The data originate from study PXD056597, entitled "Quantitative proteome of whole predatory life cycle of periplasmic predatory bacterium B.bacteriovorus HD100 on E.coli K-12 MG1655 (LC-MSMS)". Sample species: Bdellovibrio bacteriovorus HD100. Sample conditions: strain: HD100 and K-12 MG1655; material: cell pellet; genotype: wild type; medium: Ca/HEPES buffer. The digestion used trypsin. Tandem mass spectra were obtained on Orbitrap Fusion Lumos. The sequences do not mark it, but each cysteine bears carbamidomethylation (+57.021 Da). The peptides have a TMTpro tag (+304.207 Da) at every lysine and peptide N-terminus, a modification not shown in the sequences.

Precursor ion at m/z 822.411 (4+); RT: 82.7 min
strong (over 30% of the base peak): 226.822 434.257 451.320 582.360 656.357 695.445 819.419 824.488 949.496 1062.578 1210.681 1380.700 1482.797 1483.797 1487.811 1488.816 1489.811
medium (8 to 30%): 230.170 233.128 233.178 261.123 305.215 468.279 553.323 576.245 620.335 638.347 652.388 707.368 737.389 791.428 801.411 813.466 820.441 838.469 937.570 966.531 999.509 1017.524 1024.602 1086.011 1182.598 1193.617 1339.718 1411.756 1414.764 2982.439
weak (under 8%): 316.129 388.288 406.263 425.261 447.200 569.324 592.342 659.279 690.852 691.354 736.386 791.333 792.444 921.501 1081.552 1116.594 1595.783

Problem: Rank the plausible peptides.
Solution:
1) YTSYPTVPYWETNPTTDQWVQHLR 0.99

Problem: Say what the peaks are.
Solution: {"tag ion": 305.215, "y3": 425.261, "internal-PYW": 447.200, "b1": 468.279, "y4": 553.323, "b2": 569.324, "internal-PYWE": 576.245, "b3-H2O": 638.347, "y5": 652.388, "b3": 656.357, "y11++": 690.852, "y11++ 13C": 691.354, "internal-PYWETN": 791.333, "a4": 791.428, "b4-H2O": 801.411, "b4": 819.419, "y6": 838.469, "y7-NH3": 949.496, "y7": 966.531, "b6-H2O": 999.509, "b6": 1017.524, "y8": 1081.552, "y17++": 1086.011, "b7": 1116.594, "y9": 1182.598, "y11": 1380.700, "y13": 1595.783}
Probably co-isolated: EWSIELMK (2+, m/z 822.47): y1 451.320, y2 582.360, b2 620.335, y3 695.445, b3 707.368, y4 824.488, y5 937.570, y6 1024.602, b6 1062.578, b7 1193.617, y7 1210.681